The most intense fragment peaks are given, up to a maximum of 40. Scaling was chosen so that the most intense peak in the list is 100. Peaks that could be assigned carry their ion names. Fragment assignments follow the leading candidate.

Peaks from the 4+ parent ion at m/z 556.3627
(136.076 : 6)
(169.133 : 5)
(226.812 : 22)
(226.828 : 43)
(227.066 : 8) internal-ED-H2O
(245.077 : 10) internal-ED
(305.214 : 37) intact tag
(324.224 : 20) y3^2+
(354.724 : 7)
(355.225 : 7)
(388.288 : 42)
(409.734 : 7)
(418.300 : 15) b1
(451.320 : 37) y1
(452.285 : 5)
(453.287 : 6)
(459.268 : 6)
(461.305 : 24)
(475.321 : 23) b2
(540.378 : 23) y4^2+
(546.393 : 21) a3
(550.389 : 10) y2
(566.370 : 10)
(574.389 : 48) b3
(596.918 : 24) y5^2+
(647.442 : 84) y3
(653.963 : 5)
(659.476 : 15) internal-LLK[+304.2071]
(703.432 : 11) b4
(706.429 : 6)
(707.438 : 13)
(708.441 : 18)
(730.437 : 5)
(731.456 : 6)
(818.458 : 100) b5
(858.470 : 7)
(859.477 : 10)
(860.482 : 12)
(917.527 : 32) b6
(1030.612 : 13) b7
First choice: [+304.2071]-LGVEDVLLK[+304.2071]PVK[+304.2071]
Posterior probability: 99%
Modifications: a TMTpro tag on the N-terminus, a TMTpro tag on K9 and a TMTpro tag on K12; Elemental formula: C85[13C]21H183N17[15N]6O26; Monoisotopic mass: 2221.4231 Da; Precursor error: -0.6 ppm; Bonds covered: 11 of 11; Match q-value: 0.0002; Observed mass: 2221.422 Da; Stretches of unproven order: none

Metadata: The digesting enzyme was trypsin. The mass spectrometer used for acquisition was Orbitrap Fusion Lumos.